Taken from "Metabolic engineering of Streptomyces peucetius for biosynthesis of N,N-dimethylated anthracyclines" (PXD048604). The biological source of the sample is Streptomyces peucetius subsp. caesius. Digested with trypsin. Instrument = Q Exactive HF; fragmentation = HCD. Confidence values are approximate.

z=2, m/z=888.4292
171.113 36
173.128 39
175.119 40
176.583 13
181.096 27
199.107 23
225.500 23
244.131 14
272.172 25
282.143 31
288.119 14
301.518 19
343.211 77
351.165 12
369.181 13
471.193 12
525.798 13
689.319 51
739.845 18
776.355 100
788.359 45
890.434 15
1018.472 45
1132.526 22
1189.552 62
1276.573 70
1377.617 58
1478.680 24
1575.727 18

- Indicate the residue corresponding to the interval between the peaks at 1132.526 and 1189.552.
  Measured gap 57.026 versus residue mass 57.021: a match to glycine (G).

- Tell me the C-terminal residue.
  Arginine (R).

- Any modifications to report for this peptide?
  No, nothing to report.

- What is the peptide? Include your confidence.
  * SLPTTSGNELSGSSDAPR: very high, 99%

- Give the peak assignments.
  internal PT-CO	171.113
a(2)	173.128
y(1)	175.119
internal PT-H2O	181.096
internal PT	199.107
y(2)	272.172
y(3)	343.211
y(7)	689.319
y(15)^2	739.845
y(8)	776.355
y(16)^2	788.359
y(10)	1018.472
y(11)	1132.526
y(12)	1189.552
y(13)	1276.573
y(14)	1377.617
y(15)	1478.680
y(16)	1575.727

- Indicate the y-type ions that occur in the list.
  y1, y2, y3, y7, y8, y10, y11, y12, y13, y14, y15 and y16.

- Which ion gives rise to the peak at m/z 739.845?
  The annotation at m/z 739.845 is y(15)^2, which stands for the last 15 residues (TTSGNELSGSSDAPR), charge 2+.